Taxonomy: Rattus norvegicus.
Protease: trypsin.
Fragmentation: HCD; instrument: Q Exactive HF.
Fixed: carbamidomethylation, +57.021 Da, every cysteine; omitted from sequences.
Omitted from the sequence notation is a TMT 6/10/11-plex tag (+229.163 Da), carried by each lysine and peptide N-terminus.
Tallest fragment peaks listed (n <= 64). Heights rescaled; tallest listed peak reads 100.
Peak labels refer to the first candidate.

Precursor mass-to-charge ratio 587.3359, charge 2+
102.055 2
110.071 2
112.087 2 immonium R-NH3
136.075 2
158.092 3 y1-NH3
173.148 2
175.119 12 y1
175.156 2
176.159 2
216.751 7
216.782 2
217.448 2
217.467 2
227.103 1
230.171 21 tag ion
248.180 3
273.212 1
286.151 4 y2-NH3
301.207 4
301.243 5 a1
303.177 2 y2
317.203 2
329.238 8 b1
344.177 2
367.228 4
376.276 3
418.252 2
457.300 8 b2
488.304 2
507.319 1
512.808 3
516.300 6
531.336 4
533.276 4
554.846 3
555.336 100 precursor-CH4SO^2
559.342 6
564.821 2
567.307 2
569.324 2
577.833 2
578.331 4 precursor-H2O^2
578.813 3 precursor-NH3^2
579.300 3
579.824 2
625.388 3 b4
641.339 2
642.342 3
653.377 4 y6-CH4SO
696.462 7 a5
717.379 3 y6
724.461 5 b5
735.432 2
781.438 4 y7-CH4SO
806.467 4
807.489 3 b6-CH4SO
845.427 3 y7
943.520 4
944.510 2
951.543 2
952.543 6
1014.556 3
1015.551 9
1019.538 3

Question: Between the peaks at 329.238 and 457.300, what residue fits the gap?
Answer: Gap of 128.062 observed, consistent with residue mass 128.059 for glutamine (Q).

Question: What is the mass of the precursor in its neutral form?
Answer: 1172.657 Da, where the mass equals 2 times (m/z − 1.00728).

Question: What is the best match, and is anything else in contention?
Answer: VQPAVM[Oxidation]QR (firm, 99%)